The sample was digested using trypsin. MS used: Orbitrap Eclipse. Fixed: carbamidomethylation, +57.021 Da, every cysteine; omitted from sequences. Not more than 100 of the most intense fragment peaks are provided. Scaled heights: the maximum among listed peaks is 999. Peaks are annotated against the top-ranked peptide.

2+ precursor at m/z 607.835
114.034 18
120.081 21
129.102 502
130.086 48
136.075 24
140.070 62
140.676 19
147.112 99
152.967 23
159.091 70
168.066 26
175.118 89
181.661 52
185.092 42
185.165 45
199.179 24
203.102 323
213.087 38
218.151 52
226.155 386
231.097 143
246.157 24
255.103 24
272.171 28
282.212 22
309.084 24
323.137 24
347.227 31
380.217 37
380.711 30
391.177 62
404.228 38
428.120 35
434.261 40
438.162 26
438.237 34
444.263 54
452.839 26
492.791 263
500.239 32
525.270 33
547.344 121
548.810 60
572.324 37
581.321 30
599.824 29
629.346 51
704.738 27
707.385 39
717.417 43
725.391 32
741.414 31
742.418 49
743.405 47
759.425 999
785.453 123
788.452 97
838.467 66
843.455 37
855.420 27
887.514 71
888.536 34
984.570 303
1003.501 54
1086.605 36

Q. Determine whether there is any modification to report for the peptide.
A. Negative.

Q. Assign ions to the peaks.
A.
m/z 129.102: y1-H2O
m/z 130.086: y1-NH3
m/z 147.112: y1
m/z 203.102: a2
m/z 213.087: b2-H2O
m/z 226.155: internal PK
m/z 231.097: b2
m/z 347.227: y3
m/z 380.217: y7^2+
m/z 434.261: y4
m/z 438.237: b4-H2O
m/z 444.263: y8^2+
m/z 492.791: y9^2+
m/z 547.344: y5
m/z 741.414: y7-H2O
m/z 759.425: y7
m/z 887.514: y8
m/z 984.570: y9

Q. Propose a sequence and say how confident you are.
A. TEPKPDLSSLK
Match probability: 0.99
Could also be: -

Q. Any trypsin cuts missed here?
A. It has none.